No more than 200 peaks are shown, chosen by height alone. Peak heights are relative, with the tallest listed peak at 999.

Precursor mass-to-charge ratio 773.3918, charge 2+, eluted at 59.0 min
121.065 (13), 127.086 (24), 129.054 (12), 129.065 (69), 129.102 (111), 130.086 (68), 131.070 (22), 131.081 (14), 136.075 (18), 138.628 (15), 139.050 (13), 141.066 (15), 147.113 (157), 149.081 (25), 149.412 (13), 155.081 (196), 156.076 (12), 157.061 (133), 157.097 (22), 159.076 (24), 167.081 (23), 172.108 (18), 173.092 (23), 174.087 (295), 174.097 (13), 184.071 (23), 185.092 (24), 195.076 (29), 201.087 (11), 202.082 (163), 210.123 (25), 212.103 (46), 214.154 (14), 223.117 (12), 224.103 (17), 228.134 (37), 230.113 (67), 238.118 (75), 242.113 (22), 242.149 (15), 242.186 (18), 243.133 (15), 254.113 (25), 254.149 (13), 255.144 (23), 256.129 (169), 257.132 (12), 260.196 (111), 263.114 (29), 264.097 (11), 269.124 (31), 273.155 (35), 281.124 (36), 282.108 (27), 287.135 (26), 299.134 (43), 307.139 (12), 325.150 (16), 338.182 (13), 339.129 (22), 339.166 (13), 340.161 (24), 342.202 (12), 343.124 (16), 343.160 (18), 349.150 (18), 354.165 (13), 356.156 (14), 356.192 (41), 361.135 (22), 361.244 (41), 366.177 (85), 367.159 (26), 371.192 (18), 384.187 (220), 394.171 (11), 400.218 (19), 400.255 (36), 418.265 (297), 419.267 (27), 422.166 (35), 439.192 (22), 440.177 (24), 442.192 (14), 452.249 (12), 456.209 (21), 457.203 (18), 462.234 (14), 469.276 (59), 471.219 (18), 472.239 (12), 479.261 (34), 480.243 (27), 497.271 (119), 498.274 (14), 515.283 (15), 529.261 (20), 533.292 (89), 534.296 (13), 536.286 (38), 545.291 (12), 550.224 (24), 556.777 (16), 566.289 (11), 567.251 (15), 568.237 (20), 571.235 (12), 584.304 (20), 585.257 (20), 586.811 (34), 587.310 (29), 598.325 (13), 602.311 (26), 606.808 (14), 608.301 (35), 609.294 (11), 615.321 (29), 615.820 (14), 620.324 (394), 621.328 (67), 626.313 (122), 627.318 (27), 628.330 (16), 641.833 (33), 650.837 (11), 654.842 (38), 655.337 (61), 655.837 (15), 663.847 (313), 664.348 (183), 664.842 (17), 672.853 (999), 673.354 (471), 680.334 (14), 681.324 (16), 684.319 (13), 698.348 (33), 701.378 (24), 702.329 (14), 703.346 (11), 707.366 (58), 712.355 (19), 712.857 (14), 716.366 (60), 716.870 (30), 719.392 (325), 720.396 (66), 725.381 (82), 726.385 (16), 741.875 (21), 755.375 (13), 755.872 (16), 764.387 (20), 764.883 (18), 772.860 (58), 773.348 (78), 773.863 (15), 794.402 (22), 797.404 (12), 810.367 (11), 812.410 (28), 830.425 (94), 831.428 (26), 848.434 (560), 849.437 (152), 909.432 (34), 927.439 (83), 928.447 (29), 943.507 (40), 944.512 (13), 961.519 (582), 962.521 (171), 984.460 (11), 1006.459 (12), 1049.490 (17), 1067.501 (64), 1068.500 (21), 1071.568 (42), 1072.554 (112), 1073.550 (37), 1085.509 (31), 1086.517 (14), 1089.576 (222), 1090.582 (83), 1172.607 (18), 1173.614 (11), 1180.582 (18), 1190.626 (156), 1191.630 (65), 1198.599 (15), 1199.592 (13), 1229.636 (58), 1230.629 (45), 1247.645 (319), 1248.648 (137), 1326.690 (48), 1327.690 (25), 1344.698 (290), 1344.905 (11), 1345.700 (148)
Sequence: NSPGTQLEVSDGTLK
Estimated probability: 99%
Modifications: none; Formula: C64H108N18O26; Monoisotopic mass: 1544.7682 Da; Error: +0.5 ppm; Intensity explained: 81%; Species: Marchantia polymorpha; Neutral mass: 1544.769 Da; Peptide ends: one end was not made by the enzyme
Fragment annotation: y_13(2+) = 672.853, y_9 = 961.519, y_8 = 848.434, y_13(2+) M+1 = 673.354, y_6 = 620.324, y_7 = 719.392, y_12 = 1247.645, y_13-18(2+) = 663.847, y_4 = 418.265, a_2 = 174.087, y_13 = 1344.698, y_10 = 1089.576, int. PGTQ = 384.187, int. PG = 155.081, y_13-18(2+) M+1 = 664.348, y_9 M+1 = 962.521, int. PGT = 256.129, b_2 = 202.082, y_1 = 147.113, y_11 = 1190.626, y_8 M+1 = 849.437, y_13 M+1 = 1345.700, y_12 M+1 = 1248.648, int. PGTQLE = 626.313, int. PGTQL = 497.271, y_10-17 = 1072.554, y_2 = 260.196, y_1-18 = 129.102, y_8-18 = 830.425, y_5 = 533.292, y_10 M+1 = 1090.582, int. PGT-18 = 238.118, y_1-17 = 130.086, y_6 M+1 = 621.328, int. TQ = 230.113, y_7 M+1 = 720.396, y_11 M+1 = 1191.630, y_14(2+) = 716.366, y_14-18(2+) = 707.366, y_12-18 = 1229.636, y_13-18 = 1326.690, int. TQ-18 = 212.103, y_12-18 M+1 = 1230.629, b_3 = 299.134, y_10-18 = 1071.568, y_3 = 361.244, y_9-18 = 943.507, y_10-18(2+) = 536.286, y_10-17 M+1 = 1073.550, y_4-18 = 400.255, b_3-18 = 281.124, b_9-17 = 909.432, y_11-18(2+) = 586.811, b_7 = 698.348, int. GTQ-18 = 269.124, y_14(2+) M+1 = 716.870, y_11-18(2+) M+1 = 587.310, y_12-18(2+) = 615.321, y_4 M+1 = 419.267, int. PGTQLE M+1 = 627.318, b_3-17 = 282.108, int. GTQ = 287.135, y_6-18 = 602.311, y_8-18 M+1 = 831.428, y_13-18 M+1 = 1327.690, int. GT = 159.076, b_5-17 = 440.177, y_7-18 = 701.378, int. PG-28 = 127.086, int. SP = 185.092, b_2-18 = 184.071, int. SP-18 = 167.081, int. SPG = 242.113, int. SDGT = 361.135, b_4-17 = 339.129, int. SP-28 = 157.097, b_5-18 = 439.192, b_6 = 585.257, precursor-18(2+) = 764.387, b_6-17 = 568.237, int. GTQL = 400.218, y_2-18 = 242.186, y_11-18 = 1172.607, int. QLE = 371.192, int. SPGT = 343.160, precursor-18(2+) M+1 = 764.883, b_5 = 457.203, int. SPG-18 = 224.103, b_7-17 = 681.324, b_6-18 = 567.251, int. LE = 243.133, y_5-18 = 515.283, int. GT-18 = 141.066, int. QL = 242.149, int. GT-28 = 131.081, b_4 = 356.156, y_12-18(2+) M+1 = 615.820, int. QL-28 = 214.154, b_7-18 = 680.334, int. PGTQL M+1 = 498.274, y_5 M+1 = 534.296, y_9-18 M+1 = 944.512, y_10(2+) = 545.291, int. LEV = 342.202, int. TQLE = 472.239, int. PGT M+1 = 257.132, y_11-18 M+1 = 1173.614, b_8-17 = 810.367

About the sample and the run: The sample was prepared from Marchantia polymorpha. Enzyme: trypsin. The measurements used Orbitrap Exploris 480 as the mass spectrometer and HCD for fragmentation.